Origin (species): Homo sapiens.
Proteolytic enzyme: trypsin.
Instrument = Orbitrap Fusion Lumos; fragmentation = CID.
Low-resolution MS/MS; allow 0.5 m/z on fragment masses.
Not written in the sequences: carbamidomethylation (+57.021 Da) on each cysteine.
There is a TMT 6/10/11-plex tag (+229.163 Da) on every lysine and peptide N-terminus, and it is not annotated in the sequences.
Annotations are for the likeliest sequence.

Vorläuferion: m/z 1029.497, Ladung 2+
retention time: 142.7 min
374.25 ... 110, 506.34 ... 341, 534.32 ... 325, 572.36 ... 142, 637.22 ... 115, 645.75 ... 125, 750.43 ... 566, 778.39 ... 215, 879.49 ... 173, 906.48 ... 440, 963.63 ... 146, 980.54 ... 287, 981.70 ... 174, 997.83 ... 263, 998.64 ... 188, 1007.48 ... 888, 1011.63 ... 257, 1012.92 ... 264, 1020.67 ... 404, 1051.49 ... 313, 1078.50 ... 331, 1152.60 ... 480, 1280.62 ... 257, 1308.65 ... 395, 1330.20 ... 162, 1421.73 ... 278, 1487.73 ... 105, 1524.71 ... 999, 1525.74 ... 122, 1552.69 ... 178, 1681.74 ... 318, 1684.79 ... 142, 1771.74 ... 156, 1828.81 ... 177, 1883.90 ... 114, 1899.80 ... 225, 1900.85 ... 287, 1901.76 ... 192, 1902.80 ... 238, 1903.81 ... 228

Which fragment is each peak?
y5 (637.22); y6 +L (750.43); y7 +E (879.49); y8 +T (980.54); y9 +A (1051.49); y10 +T (1152.60); y11 +Q (1280.62); y13 +PF (1524.71); y14 +C (1684.79); y15 +S (1771.74); b2 +GS (374.25); b3 +C (534.32); b5 +PF (778.39); b6 +Q (906.48); b7 +T (1007.48); b8 +A (1078.50); b10 +TE (1308.65); b11 +L (1421.73); b12 +M (1552.69); b13 +E (1681.74); b15 +TT (1883.90); y4 or a3 (506.34); prec-H2O 2+ (1020.67); y8 isotope (981.70); y13 isotope (1525.74)

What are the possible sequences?
1. GSCPFQTATELMETTR	0.99